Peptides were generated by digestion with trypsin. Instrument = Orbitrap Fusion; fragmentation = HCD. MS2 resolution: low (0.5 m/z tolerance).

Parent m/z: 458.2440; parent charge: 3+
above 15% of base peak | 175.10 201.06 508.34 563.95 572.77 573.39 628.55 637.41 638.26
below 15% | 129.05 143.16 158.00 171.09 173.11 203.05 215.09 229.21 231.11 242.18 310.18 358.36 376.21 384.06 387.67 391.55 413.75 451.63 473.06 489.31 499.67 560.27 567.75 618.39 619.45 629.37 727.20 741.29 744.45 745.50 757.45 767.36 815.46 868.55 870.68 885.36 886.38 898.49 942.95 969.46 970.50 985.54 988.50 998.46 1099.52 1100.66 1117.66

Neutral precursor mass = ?
Evaluating 3 × (m/z − 1.00728) gives 1371.710 Da.

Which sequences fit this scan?
VEELQREISNR
Confidence in the match: 99%
Not ruled out: none

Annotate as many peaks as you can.
175.10 y1
201.06 a2
229.21 b2
376.21 y3
387.67 y6²⁺
489.31 y4
508.34 y8²⁺
563.95 y9-H2O²⁺
572.77 y9²⁺
618.39 y5
628.55 y10-H2O²⁺
637.41 y10²⁺
757.45 y6-NH3

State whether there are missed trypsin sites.
1 found, after R6.

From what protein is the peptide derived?
Phosphatidylinositol-3,5-bisphosphate 3-phosphatase MTMR2 (Mtmr2, Q9Z2D1), residues 611 to 621; the same sequence is also encoded elsewhere (other genes: 1).